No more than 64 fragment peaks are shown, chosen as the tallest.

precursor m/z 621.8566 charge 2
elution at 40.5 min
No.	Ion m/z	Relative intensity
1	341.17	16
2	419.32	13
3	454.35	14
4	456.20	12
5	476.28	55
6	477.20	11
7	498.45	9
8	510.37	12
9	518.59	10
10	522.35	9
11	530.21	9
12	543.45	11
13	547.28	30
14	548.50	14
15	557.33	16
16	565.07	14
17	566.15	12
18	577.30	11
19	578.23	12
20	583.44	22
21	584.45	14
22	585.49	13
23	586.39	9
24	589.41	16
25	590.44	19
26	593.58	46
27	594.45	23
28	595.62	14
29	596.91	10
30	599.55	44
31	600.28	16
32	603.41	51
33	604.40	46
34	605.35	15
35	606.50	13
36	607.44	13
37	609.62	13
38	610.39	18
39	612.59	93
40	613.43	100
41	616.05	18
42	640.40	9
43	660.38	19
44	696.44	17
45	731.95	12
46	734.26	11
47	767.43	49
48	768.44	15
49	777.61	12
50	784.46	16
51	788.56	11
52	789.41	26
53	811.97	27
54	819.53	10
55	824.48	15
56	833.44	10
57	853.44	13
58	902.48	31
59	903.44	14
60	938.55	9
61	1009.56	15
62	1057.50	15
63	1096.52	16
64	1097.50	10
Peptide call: LQVLELAGNASK [near certain, 99%]
Modified residues: none | Chemical formula: C54H95N15O18 | Calculated mass: 1241.6980 Da | Mass error: +0.6 ppm | Matched intensity: 38% | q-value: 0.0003 | Measured neutral mass: 1241.699 Da | Specificity: one end was not made by the enzyme
Peak annotations: b_3 (341.17) | y_4 (419.32) | b_4 (454.35) | y_5 (476.28) | y_5 13C (477.20) | y_6-17 (530.21) | y_6 (547.28) | b_5 (583.44) | parent-18^2 (612.59) | y_7 (660.38) | b_6 (696.44) | b_7 (767.43) | b_7 13C (768.44) | y_8 (789.41) | b_8 (824.48) | y_9 (902.48) | y_9 13C (903.44) | b_9 (938.55) | b_10 (1009.56) | b_11 (1096.52) | b_11 13C (1097.50)

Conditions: Sample details: run type: standard; material: synthetic tryptic peptide pool. These are CID spectra acquired on Orbitrap Fusion ETD. Fragment tolerance: 0.5 m/z. These are synthetic peptides, not a digest.